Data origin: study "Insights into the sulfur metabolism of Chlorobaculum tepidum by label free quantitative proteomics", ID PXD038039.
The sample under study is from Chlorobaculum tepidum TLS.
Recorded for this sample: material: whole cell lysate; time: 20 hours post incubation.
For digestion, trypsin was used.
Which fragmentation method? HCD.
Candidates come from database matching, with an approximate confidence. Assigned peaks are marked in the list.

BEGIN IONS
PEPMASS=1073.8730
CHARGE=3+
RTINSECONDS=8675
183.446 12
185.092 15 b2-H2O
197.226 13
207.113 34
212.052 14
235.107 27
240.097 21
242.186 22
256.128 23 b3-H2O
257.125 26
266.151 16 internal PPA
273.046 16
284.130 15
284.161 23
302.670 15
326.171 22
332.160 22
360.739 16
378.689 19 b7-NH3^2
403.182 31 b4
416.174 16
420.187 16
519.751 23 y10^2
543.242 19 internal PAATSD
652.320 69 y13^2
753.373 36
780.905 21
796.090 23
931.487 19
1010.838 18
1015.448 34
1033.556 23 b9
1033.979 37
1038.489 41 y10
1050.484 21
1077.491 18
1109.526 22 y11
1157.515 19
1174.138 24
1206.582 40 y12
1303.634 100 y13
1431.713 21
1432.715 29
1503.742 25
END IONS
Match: TTAELKEFLNKPAATSDVPPAPAGFDFDAAK
Conf.: 60%